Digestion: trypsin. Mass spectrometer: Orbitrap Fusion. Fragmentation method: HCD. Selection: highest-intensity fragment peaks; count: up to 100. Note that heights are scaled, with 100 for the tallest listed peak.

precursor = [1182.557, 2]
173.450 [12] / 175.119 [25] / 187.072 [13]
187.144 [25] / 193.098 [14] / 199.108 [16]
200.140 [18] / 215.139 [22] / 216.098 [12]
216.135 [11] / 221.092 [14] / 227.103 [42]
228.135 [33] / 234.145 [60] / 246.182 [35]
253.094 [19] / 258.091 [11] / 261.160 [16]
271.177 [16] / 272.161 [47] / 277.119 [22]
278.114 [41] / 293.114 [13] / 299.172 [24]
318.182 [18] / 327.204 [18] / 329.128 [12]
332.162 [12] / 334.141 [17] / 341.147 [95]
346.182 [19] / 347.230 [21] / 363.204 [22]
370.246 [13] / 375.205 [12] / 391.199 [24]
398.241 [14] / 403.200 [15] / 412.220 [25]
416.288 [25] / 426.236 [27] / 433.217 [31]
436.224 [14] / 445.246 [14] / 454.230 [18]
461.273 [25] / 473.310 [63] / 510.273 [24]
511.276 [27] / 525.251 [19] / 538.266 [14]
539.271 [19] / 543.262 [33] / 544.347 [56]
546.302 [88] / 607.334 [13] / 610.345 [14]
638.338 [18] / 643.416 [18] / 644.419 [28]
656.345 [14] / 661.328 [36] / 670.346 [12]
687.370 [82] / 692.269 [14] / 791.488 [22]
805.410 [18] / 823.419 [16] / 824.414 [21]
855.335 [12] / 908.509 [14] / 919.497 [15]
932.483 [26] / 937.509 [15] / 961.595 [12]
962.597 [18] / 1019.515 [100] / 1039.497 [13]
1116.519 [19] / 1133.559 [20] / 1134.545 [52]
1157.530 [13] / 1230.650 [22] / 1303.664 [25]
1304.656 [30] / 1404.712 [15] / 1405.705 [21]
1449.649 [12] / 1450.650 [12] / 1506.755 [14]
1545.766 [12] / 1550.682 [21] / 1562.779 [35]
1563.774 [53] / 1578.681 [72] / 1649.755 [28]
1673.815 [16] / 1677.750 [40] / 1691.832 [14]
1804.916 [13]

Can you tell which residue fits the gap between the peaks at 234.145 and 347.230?
Subtraction gives 113.085, which matches the residue mass of leucine or isoleucine (L/I) (113.084).

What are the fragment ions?
234.145 = y2; 347.230 = y3; 461.273 = y4; 687.370 = y6; 805.410 = y13^2+; 187.072 = b2; 334.141 = b3; 1157.530 = b9; 1449.649 = b11; 1578.681 = b12; 1677.750 = b13; 216.135 = y2-H2O; 670.346 = y6-NH3; 1550.682 = a12; 1649.755 = a13; 1450.650 = b11 isotope

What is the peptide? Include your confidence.
GEFEYEFVRYEEVPENISK
Conf.: confident
Not ruled out: none close

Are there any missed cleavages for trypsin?
1: after R9.

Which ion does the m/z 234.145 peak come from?
m/z 234.145 corresponds to y2, i.e. the last 2 residues (SK), charge 1+.

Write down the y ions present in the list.
y2, y3, y4, y6 and y13.